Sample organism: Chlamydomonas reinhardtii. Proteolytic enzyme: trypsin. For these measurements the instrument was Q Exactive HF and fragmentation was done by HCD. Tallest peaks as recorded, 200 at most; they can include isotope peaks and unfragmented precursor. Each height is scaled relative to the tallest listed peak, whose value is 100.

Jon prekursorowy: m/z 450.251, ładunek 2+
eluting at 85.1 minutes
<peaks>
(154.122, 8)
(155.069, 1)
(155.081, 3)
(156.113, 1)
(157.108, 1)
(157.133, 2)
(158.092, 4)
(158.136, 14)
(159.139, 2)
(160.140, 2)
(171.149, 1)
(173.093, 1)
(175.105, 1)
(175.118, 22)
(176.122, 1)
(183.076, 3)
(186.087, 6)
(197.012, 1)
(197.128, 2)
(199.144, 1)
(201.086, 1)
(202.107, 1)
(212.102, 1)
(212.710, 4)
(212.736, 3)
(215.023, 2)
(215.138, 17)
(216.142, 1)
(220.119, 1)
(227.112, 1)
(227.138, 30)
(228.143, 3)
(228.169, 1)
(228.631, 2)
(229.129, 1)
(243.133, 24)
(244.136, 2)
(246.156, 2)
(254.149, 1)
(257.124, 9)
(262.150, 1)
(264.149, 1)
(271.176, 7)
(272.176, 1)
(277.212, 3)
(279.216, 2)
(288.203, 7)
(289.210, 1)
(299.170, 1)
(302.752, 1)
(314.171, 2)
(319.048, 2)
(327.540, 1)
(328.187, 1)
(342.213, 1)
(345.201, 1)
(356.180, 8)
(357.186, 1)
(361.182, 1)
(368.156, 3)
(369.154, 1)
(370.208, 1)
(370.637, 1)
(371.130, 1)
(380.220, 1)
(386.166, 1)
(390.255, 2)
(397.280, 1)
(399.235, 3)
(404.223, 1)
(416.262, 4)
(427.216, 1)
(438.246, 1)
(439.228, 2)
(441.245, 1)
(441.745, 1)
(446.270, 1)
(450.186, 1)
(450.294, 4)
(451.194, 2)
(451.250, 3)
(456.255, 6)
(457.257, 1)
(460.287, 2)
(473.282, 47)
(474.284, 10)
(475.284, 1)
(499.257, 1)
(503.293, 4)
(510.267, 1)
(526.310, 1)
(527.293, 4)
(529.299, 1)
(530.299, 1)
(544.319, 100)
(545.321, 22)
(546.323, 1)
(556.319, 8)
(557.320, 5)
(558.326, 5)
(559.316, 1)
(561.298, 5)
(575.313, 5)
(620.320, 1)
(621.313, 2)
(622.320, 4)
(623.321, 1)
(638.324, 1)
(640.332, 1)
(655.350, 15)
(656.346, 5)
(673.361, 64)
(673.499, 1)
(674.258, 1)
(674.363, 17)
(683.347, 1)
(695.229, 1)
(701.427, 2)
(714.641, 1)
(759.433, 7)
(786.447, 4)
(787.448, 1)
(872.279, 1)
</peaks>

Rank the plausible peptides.
* [Acetyl]-ALEAGQLR (0.99)

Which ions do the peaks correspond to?
- 544.319: y5
- 673.361: y6
- 473.282: y4
- 227.138: b2
- 243.133: LE internal
- 175.118: y1
- 545.321: y5+i
- 674.363: y6+i
- 215.138: LE-CO internal
- 655.350: y6-H2O
- 474.284: y4+i
- 257.124: AGQ internal
- 356.180: b3
- 271.176: y2-NH3
- 288.203: y2
- 186.087: GQ internal
- 456.255: y4-NH3
- 527.293: y5-NH3
- 786.447: y7
- 158.092: y1-NH3
- 416.262: y3
- 228.143: b2+i
- 183.076: EA-H2O internal
- 399.235: y3-NH3
- 314.171: LEA internal
- 228.631: y4-NH3^2
- 244.136: LE internal+i
- 386.166: EAGQ internal
- 787.448: y7+i
- 370.208: AGQL internal
- 199.144: a2
- 357.186: b3+i
- 299.170: GQL internal
- 475.284: y4+2i
- 216.142: LE-CO internal+i
- 457.257: y4-NH3+i
- 328.187: a3
- 157.108: y1-H2O
- 441.245: prec-H2O^2
- 173.093: EA-CO internal
- 441.745: prec-H2O^2+i
- 201.086: EA internal
- 264.149: y5-NH3^2
- 427.216: b4
- 176.122: y1+i
- 546.323: y5+2i

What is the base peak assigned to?
m/z 544.319: y5, the last 5 residues (AGQLR), charge 1+.

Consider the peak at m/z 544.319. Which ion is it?
That peak, m/z 544.319, is y5: the last 5 residues (AGQLR), charge 1+.